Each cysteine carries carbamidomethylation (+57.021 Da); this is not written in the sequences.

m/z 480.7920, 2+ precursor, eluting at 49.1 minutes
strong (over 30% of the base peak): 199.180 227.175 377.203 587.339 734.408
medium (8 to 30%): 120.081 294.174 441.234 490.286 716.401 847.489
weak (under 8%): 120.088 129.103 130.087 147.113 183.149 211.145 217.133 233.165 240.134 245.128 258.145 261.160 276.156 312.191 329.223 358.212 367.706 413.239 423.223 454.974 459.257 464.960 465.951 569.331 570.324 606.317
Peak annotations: {"734.41": "y6", "199.18": "a2", "587.34": "y5", "227.18": "b2", "377.20": "y3", "120.08": "immonium F", "847.49": "y7", "294.17": "y5^2+", "716.40": "y6-18", "441.23": "internal PITE", "490.29": "y4", "367.71": "y6^2+", "312.19": "internal PIT", "147.11": "y1", "245.13": "internal FP", "183.15": "internal PI-28", "217.13": "internal FP-28", "569.33": "y5-18", "459.26": "internal FPIT", "276.16": "y2", "233.17": "internal LF-28", "211.15": "internal PI", "129.10": "y1-18", "258.15": "y2-18", "261.16": "internal LF", "130.09": "y1-17", "358.21": "internal LFP"}
Plausible peptides: {"LLFPITEK": "confident, 99%"}
Modified residues: none
Elemental formula: C47H77N9O12
Theoretical neutral mass: 959.5692 Da
Error: +0.3 ppm
Backbone bonds with an ion: 7 of 7
Protein: Ubiquitin carboxyl-terminal hydrolase isozyme L3 (UCHL3, P15374)
Position in protein: 54-61
Taxon: Homo sapiens
Precursor neutral mass: 959.569 Da

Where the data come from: Origin (species): Homo sapiens. Which fragmentation method? HCD.